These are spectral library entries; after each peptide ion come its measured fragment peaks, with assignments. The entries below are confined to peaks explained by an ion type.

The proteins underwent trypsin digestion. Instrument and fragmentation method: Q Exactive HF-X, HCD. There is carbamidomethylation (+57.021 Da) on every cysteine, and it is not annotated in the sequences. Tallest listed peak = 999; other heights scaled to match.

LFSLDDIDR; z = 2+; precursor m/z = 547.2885
120.083	734	imm F
158.095	13	y1-NH3+
173.131	81	int SL-CO
175.122	198	y1+
183.115	38	int SL-H2O
201.126	119	int SL
207.116	29	int FS-CO
233.168	776	a2+
235.111	46	int FS
261.163	239	b2+
273.123	18	y2-NH3+
290.149	23	y2+
316.156	13	int SLD
330.186	81	b3-H2O+
348.197	77	b3+
403.236	139	y3+
431.182	22	int SLDD
481.739	29	y8-H2O++
518.264	171	y4+
538.282	18	parent-H2O++
576.310	12	b5+
633.292	257	y5+
746.378	171	y6+
833.411	999	y7+
962.476	30	y8-H2O+
980.482	163	y8+
Chance of being right: 0.99

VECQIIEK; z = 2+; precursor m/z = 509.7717
101.073	333	imm Q
102.057	279	imm E
129.104	783	y1-H2O+
130.088	391	y1-NH3+
133.045	163	imm C(cam)
147.115	654	y1+
201.126	999	a2+
229.122	512	b2+
258.149	200	y2-H2O+
276.160	203	y2+
389.244	348	y3+
395.715	80	y6++
402.186	346	int CQI
502.330	212	y4+
531.231	142	int ECQI
613.361	77	y5-NH3+
630.391	124	y5+
790.423	821	y6+
901.458	104	y7-H2O+
919.470	436	y7+
Chance of being right: 0.99

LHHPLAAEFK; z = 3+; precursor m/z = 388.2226
102.057	191	imm E
110.073	765	imm H
120.083	888	imm F
129.104	956	y1-H2O+
130.088	488	y1-NH3+
147.115	999	y1+
251.154	444	b2+
272.128	175	int AAE
276.174	87	y2-H2O+
294.186	653	y2+
299.681	100	b5++
335.200	107	b6++
370.204	298	b3-H2O+
370.721	91	b7++
405.219	102	y3-H2O+
423.231	80	y3+
456.757	105	y8++
482.270	122	int PLAAE
494.269	211	y4+
525.285	97	y9++
565.306	572	y5+
678.393	185	y6+
775.446	363	y7+
Chance of being right: 0.99

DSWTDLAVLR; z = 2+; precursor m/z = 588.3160
159.094	999	imm W
171.115	25	int AV
175.074	113	a2+
175.122	173	y1+
203.069	70	b2+
256.113	25	int SW-H2O
271.180	31	y2-NH3+
274.122	33	int SW
288.206	111	y2+
371.138	150	b3-H2O+
387.277	129	y3+
458.315	257	y4+
472.189	34	b4-H2O+
478.772	71	y8-NH3++
571.400	299	y5+
686.430	430	y6+
787.478	733	y7+
973.558	122	y8+
Chance of being right: 0.99